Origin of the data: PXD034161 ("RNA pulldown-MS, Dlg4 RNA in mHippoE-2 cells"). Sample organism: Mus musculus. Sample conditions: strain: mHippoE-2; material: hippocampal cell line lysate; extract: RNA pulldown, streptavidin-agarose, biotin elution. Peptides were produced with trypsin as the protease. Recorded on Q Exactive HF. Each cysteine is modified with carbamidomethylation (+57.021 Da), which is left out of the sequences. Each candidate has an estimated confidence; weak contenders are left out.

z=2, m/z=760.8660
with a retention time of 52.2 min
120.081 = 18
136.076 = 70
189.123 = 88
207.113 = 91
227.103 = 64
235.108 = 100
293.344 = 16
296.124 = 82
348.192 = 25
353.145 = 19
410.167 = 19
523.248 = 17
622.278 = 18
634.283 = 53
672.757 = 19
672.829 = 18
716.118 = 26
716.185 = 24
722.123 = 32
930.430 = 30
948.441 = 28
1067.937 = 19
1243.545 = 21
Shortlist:
1. YASGPSASLGGPESAVA (prob. 90%)
Chemical formula: C65H101N17O25
Theoretical neutral mass: 1519.7155 Da
Precursor error: +1.3 ppm
Explained intensity: 61%
Bond coverage: 4 of 16
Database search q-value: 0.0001
Protein's organism: Mus musculus
Measured neutral mass: 1519.717 Da
Order not shown by the fragments: Y1-A2, S3-A7, S8-G11, P12-A15, V16-A17
Ion assignments:
Imm-Y 136.076
y2 189.123
a2 207.113
int(PE) 227.103
b2 235.108
b7 634.283
b11-H2O 930.430
b11 948.441
b14-H2O 1243.545